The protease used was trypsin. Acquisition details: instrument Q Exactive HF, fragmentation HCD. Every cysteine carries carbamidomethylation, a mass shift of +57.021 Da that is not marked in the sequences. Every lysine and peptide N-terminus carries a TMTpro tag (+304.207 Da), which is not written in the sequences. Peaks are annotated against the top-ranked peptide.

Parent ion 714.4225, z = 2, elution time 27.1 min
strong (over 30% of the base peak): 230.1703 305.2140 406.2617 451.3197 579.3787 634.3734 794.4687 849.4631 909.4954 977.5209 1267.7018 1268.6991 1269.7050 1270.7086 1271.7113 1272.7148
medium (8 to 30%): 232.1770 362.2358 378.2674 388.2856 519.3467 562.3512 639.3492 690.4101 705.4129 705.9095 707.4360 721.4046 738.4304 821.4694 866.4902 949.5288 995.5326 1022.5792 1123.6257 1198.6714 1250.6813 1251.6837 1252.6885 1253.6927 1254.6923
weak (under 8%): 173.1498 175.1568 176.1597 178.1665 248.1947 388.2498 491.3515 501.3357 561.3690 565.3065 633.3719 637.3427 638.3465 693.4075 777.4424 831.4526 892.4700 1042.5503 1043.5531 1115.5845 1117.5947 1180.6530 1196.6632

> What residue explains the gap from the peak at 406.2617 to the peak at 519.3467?
The gap equals 113.0850 and corresponds to leucine or isoleucine (L/I), which has a residue mass of 113.0841.

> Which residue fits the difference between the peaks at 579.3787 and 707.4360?
Here the gap is 128.0573, a match for glutamine (Q) with its residue mass of 128.0586.

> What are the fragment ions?
451.3197 = y1 +K, 579.3787 = y2 +Q, 707.4360 = y3 +Q, 794.4687 = y4 +S, 909.4954 = y5 +D, 1022.5792 = y6 +I, 406.2617 = b1 +T, 519.3467 = b2 +I, 634.3734 = b3 +D, 721.4046 = b4 +S, 849.4631 = b5 +Q, 977.5209 = b6 +Q, 561.3690 = y2-H2O, 562.3512 = y2-NH3, 690.4101 = y3-NH3, 777.4424 = y4-NH3, 892.4700 = y5-NH3, 501.3357 = b2-H2O, 831.4526 = b5-H2O, 378.2674 = a1, 491.3515 = a2, 693.4075 = a4, 821.4694 = a5, 949.5288 = a6, 705.4129 = parent-H2O²⁺, 705.9095 = parent-NH3²⁺, 305.2140 = tag ion

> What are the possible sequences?
  TIDSQQK - 0.99